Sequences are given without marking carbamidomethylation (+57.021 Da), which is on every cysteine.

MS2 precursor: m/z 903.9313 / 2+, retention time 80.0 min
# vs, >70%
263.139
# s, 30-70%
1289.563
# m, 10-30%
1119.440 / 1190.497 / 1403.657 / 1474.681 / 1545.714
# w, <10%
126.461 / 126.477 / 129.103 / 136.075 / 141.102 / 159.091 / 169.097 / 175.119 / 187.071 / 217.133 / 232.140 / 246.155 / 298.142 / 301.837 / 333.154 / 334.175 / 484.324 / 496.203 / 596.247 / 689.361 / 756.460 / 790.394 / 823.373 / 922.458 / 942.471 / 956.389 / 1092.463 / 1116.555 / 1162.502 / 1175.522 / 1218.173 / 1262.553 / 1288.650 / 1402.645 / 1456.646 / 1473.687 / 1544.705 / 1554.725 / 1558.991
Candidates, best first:
#1 DALESSTHDYAVIAAPF [99%]
Modifications: none; Monoisotopic mass: 1805.8472 Da; Mass error: +0.5 ppm; Taxon: Sordaria macrospora; Residues the ladder does not order: D1-A2, L3-D9, P16-F17
Identified fragments: y2 263.139 | b12 1289.563 | b11 1190.497 | b10 1119.440 | b9 956.389 | y3 334.175 | Y immonium 136.075 | b14 1473.687 | internal-AP-28 141.102 | b13 1402.645 | b15 1544.705 | internal-AP 169.097 | a11 1162.502 | b8-18 823.373 | b2 187.071

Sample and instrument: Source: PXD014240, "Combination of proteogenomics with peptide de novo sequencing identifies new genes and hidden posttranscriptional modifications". Origin (species): Sordaria macrospora. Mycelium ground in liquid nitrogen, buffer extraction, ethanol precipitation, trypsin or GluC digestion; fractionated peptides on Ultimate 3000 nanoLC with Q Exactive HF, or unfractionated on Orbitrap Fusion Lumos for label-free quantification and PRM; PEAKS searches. Peptides were produced with trypsin as the protease.